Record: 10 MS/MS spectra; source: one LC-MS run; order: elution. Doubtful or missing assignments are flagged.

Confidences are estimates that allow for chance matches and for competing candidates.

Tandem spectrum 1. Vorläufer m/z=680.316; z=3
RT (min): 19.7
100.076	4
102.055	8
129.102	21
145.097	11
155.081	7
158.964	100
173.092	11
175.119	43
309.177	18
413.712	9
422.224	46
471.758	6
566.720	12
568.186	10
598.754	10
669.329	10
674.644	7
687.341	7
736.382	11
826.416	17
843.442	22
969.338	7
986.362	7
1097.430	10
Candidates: {"ATEEDGSEQKVPEATNRR, carrying a sodium ion in place of a proton (+21.982 Da) at an undetermined site": "40%", "none of these": "60%"}
Ions assigned: 175.119 y(1)+, 309.177 y(5)++, 843.442 y(7)+, 422.224 y(7)++, 471.758 y(8)++, 736.382 y(13)++, 173.092 b(2)+, 568.186 b(5)+, 969.338 b(9)+, 1097.430 b(10)+, 598.754 b(11)++, 826.416 y(7)-NH3+, 413.712 y(7)-NH3++, 155.081 b(2)-H2O+, 145.097 a(2)+, 674.644 parent-NH3+++, 669.329 int(PEATNR), 102.055 immonium E

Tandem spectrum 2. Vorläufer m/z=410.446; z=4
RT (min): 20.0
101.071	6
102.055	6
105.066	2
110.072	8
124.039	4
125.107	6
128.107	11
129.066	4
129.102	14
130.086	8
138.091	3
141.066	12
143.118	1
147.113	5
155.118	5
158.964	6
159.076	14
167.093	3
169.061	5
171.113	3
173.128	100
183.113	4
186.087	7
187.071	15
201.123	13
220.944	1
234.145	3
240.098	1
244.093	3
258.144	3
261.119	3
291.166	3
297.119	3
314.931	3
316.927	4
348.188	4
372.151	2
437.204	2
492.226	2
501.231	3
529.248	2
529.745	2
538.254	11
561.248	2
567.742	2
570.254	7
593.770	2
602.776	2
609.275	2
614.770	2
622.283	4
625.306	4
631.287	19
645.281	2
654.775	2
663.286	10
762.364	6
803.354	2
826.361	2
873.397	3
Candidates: {"LSIGEGQQH(cam)HM(ox)GGSK": "35%", "LSIGEGQQHH(cam)M(ox)GGSK": "35%", "none of these": "30%"}
The fragments leave the site open.
Ions assigned (top candidate): 147.113 y(1)+, 234.145 y(2)+, 291.166 y(3)+, 348.188 y(4)+, 826.361 y(7)+, 570.254 y(10)++, 663.286 y(12)++, 201.123 b(2)+, 129.102 y(1)-H2O+, 130.086 y(1)-NH3+, 762.364 y(7)-CH4SO+, 538.254 y(10)-CH4SO++, 561.248 y(10)-H2O++, 631.287 y(12)-CH4SO++, 654.775 y(12)-NH3++, 183.113 b(2)-H2O+, 173.128 a(2)+, 143.118 int(IG-CO), 159.076 int(GE-CO), 169.061 int(GE-H2O), 171.113 int(IG), 186.087 int(GQ), 187.071 int(GE), 244.093 int(GEG), 258.144 int(SIG), 372.151 int(GEGQ), 101.071 immonium Q, 102.055 immonium E, 110.072 immonium H

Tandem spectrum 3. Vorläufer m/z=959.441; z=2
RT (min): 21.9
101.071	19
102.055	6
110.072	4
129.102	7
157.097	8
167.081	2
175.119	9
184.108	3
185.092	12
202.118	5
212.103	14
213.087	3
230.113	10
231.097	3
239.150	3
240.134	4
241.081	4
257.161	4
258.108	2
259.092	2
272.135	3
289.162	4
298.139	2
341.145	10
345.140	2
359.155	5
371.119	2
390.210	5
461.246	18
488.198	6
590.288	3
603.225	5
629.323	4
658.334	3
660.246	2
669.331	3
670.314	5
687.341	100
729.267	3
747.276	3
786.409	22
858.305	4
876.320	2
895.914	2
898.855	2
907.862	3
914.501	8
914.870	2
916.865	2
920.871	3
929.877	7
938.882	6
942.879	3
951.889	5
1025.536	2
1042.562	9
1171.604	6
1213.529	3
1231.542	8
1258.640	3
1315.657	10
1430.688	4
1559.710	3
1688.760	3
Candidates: {"(cam)-ATEEDGSEQKVPEATNR": "75%", "none of these": "25%"}
Ions assigned: 175.119 y(1)+, 289.162 y(2)+, 390.210 y(3)+, 461.246 y(4)+, 590.288 y(5)+, 687.341 y(6)+, 786.409 y(7)+, 914.501 y(8)+, 1042.562 y(9)+, 1171.604 y(10)+, 1258.640 y(11)+, 1315.657 y(12)+, 658.334 y(12)++, 1430.688 y(13)+, 1688.760 y(15)+, 230.113 b(2)+, 359.155 b(3)+, 488.198 b(4)+, 603.225 b(5)+, 660.246 b(6)+, 747.276 b(7)+, 876.320 b(8)+, 1231.542 b(11)+, 272.135 y(2)-NH3+, 669.331 y(6)-H2O+, 670.314 y(6)-NH3+, 1025.536 y(9)-NH3+, 212.103 b(2)-H2O+, 341.145 b(3)-H2O+, 729.267 b(7)-H2O+, 858.305 b(8)-H2O+, 1213.529 b(11)-H2O+, 101.071 a(1)+, 202.118 a(2)+, 213.087 int(TE-H2O), 231.097 int(TE), 241.081 int(EE-H2O), 257.161 int(QK), 258.108 int(EQ), 259.092 int(EE), 298.139 int(PEA), 345.140 int(SEQ), 102.055 immonium E

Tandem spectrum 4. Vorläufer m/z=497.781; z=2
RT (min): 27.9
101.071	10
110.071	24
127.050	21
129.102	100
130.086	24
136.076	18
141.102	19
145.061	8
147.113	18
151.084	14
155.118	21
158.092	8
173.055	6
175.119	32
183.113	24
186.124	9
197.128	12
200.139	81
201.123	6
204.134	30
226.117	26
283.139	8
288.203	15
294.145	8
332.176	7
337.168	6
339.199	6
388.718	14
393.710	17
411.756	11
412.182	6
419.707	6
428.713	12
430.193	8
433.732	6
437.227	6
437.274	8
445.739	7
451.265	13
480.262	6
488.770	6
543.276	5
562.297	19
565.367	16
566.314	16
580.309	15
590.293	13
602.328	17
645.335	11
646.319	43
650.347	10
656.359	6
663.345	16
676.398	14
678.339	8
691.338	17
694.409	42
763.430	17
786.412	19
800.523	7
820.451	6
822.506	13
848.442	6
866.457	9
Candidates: no reliable match

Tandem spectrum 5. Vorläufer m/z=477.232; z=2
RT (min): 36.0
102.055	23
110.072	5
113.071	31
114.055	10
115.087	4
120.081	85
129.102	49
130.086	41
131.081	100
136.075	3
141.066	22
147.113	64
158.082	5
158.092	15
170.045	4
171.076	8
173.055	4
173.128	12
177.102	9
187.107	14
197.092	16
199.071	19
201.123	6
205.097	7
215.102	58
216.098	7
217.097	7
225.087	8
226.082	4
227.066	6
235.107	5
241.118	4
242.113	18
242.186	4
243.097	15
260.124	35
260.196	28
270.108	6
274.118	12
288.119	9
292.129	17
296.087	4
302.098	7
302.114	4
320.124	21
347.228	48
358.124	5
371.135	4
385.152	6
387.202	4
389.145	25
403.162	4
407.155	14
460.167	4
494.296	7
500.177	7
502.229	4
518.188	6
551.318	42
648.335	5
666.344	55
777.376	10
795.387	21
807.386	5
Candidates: {"(cam)-TEDGFSLK": "90%"}
Ions assigned: 147.113 y(1)+, 260.196 y(2)+, 347.228 y(3)+, 494.296 y(4)+, 551.318 y(5)+, 666.344 y(6)+, 795.387 y(7)+, 288.119 b(2)+, 460.167 b(4)+, 129.102 y(1)-H2O+, 130.086 y(1)-NH3+, 242.186 y(2)-H2O+, 648.335 y(6)-H2O+, 777.376 y(7)-H2O+, 270.108 b(2)-H2O+, 131.081 a(1)+, 260.124 a(2)+, 173.055 int(DG), 173.128 int(SL-CO), 177.102 int(GF-CO), 201.123 int(SL), 205.097 int(GF), 217.097 int(FS-H2O), 235.107 int(FS), 274.118 int(GFS-H2O), 292.129 int(GFS), 302.098 int(EDG), 320.124 int(DGF), 407.155 int(DGFS), 102.055 immonium E, 120.081 immonium F

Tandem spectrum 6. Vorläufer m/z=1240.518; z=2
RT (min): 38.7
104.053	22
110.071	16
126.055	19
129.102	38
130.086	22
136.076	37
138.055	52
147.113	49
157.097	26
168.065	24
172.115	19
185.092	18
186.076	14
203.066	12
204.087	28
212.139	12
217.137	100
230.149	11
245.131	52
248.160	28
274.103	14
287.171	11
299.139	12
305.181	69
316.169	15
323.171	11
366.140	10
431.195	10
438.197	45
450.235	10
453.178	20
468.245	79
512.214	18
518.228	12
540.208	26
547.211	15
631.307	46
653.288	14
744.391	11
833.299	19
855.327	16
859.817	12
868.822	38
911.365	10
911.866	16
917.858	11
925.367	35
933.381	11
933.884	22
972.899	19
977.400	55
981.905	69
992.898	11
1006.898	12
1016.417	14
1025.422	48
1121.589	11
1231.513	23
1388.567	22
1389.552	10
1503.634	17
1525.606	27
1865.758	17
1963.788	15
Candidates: {"MLADSPPQDHSC(cam)C(cam)SGALYYGTK plus a sodium ion in place of a proton (+21.982 Da), site not determined": "90%"}
Ions assigned: 147.113 y(1)+, 248.160 y(2)+, 305.181 y(3)+, 468.245 y(4)+, 631.307 y(5)+, 744.391 y(6)+, 1503.634 y(13)+, 1865.758 y(16)+, 933.381 y(16)++, 981.905 y(17)++, 1025.422 y(18)++, 245.131 b(2)+, 316.169 b(3)+, 431.195 b(4)+, 518.228 b(5)+, 977.400 b(9)+, 833.299 b(15)++, 868.822 b(16)++, 925.367 b(17)++, 1006.898 b(18)++, 129.102 y(1)-H2O+, 130.086 y(1)-NH3+, 230.149 y(2)-H2O+, 287.171 y(3)-H2O+, 450.235 y(4)-H2O+, 972.899 y(17)-H2O++, 1016.417 y(18)-H2O++, 859.817 b(16)-H2O++, 217.137 a(2)+, 1231.513 parent-H2O++, 157.097 int(SP-CO), 185.092 int(SP), 203.066 int(DS), 274.103 int(ADS), 323.171 int(PPQ), 104.053 immonium M, 110.071 immonium H, 136.076 immonium Y, 933.884 y(16)++ isotope

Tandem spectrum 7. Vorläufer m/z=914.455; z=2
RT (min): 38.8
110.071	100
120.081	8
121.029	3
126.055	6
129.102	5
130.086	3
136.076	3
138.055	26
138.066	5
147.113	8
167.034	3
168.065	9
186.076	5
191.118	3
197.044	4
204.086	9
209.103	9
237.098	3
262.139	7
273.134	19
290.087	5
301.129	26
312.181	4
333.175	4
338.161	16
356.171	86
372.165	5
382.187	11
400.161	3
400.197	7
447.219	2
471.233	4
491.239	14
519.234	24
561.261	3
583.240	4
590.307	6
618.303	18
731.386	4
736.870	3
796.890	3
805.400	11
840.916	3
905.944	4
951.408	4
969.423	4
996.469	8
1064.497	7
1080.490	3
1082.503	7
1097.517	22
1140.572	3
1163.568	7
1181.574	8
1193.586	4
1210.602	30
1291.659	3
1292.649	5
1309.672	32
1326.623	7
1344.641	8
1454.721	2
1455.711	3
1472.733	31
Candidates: unidentified

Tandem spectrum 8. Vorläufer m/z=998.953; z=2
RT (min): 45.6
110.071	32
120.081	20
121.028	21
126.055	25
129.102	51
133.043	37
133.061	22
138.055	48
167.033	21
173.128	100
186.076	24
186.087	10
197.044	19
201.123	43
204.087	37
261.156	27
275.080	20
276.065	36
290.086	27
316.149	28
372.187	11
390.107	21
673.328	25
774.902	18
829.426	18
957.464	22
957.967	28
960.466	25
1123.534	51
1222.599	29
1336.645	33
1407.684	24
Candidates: {"SLDC(cam)NANVYMRPWENK": "99%"}
Ions assigned: 261.156 y(2)+, 673.328 y(5)+, 829.426 y(6)+, 960.466 y(7)+, 1123.534 y(8)+, 1222.599 y(9)+, 1336.645 y(10)+, 1407.684 y(11)+, 201.123 b(2)+, 316.149 b(3)+, 129.102 y(1)-H2O+, 372.187 y(3)-H2O+, 173.128 a(2)+, 186.087 int(NA), 275.080 int(C(cam)N), 276.065 int(DC(cam)), 390.107 int(DC(cam)N), 133.043 immonium C(cam)

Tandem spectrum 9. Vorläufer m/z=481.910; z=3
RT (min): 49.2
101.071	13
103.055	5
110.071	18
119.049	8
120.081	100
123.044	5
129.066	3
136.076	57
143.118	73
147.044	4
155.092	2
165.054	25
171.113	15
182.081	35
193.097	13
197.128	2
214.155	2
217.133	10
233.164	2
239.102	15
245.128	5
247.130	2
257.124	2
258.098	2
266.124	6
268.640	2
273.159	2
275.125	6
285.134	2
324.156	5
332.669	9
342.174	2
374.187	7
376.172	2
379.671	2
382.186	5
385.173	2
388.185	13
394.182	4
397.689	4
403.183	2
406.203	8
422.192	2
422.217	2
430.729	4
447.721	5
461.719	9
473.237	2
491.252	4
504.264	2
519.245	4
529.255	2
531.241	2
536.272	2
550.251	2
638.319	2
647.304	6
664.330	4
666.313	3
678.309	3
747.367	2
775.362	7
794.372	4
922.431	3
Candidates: no peptide assigned

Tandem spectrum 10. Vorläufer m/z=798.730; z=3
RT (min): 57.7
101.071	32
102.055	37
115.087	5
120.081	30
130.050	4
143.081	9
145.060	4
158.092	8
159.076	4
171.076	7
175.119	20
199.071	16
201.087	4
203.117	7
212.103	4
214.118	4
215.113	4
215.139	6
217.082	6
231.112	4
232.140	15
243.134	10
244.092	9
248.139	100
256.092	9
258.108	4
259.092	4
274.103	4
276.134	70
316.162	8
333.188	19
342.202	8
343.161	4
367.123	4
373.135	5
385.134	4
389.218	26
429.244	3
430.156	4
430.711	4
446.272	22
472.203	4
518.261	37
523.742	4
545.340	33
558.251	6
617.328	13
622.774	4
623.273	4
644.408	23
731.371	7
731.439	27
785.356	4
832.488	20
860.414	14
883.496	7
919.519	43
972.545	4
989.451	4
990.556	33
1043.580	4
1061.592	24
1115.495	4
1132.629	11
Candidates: {"(cam)-AFLEVNEEGSEAAASTSVVITGR": "75%", "none of these": "25%"}
Ions assigned: 175.119 y(1)+, 232.140 y(2)+, 333.188 y(3)+, 446.272 y(4)+, 545.340 y(5)+, 644.408 y(6)+, 731.439 y(7)+, 832.488 y(8)+, 919.519 y(9)+, 990.556 y(10)+, 1061.592 y(11)+, 1132.629 y(12)+, 276.134 b(2)+, 389.218 b(3)+, 518.261 b(4)+, 617.328 b(5)+, 731.371 b(6)+, 860.414 b(7)+, 989.451 b(8)+, 158.092 y(1)-NH3+, 215.113 y(2)-NH3+, 316.162 y(3)-NH3+, 429.244 y(4)-NH3+, 972.545 y(10)-H2O+, 1043.580 y(11)-H2O+, 1115.495 b(10)-H2O+, 101.071 a(1)+, 248.139 a(2)+, 115.087 int(AA-CO), 143.081 int(AA), 145.060 int(GS), 159.076 int(AS), 199.071 int(SE-H2O), 201.087 int(EA), 214.118 int(VN), 215.139 int(IT), 217.082 int(SE), 243.134 int(LE), 244.092 int(NE), 256.092 int(EGS-H2O), 259.092 int(EE), 274.103 int(EGS), 342.202 int(LEV), 343.161 int(EVN), 373.135 int(NEE), 430.156 int(NEEG), 472.203 int(EVNE), 102.055 immonium E, 120.081 immonium F

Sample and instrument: Species sampled: Mus musculus. Sample details: strain: CD1; material: plasma; extract: heparin-bound fraction; health: normal pancreas. Protein cleavage by trypsin. The peptides were measured on Q Exactive.